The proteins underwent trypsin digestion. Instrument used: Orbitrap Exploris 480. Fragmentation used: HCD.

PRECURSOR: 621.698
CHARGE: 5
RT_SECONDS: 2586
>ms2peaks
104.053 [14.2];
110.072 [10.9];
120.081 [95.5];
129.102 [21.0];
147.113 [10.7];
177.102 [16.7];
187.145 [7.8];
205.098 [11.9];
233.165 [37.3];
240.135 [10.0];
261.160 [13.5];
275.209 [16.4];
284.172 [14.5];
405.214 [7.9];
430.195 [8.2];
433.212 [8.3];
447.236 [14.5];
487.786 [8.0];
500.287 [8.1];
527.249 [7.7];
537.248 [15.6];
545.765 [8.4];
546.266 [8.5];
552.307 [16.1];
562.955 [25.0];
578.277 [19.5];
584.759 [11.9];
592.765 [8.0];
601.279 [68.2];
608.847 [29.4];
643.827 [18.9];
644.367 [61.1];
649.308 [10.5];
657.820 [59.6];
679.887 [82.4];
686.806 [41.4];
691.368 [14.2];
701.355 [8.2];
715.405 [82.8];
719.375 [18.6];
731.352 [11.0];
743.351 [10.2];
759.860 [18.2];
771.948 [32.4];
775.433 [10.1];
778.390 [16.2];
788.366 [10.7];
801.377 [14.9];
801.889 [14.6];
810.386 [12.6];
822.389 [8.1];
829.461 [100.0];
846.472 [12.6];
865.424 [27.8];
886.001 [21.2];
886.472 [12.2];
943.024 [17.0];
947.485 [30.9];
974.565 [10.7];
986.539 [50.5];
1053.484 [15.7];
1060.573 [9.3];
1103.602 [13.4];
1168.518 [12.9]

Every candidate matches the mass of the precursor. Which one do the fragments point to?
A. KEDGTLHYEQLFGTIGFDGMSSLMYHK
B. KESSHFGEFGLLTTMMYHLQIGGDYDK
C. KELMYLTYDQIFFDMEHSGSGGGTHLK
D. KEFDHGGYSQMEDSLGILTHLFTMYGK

(A)
Ion types: b and y; matched: 22 for A, 1 for B, 3 for C and 2 for D.

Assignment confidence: 0.99
Interpreted peaks: 104.05 (imm(M)), 110.07 (imm(H)), 120.08 (imm(F)), 129.10 (y1-18), 147.11 (y1), 177.10 (int. FG-28), 205.10 (int. FG), 233.17 (int. LF-28), 240.14 (b2-18), 261.16 (int. LF), 284.17 (y2), 430.20 (b4), 433.21 (y7^2), 447.24 (y3), 527.25 (y9^2), 537.25 (b9^2), 578.28 (y4), 584.76 (y10^2), 592.77 (b10-17^2), 601.28 (b10^2), 649.31 (b11-17^2), 657.82 (b11^2), 686.81 (y12^2), 691.37 (y5), 731.35 (b12^2), 743.35 (y13^2), 759.86 (b13^2), 778.39 (y6), 801.38 (b14-18^2), 801.89 (b14-17^2), 810.39 (b14^2), 822.39 (y15^2), 865.42 (y7), 1053.48 (y9), 1168.52 (y10)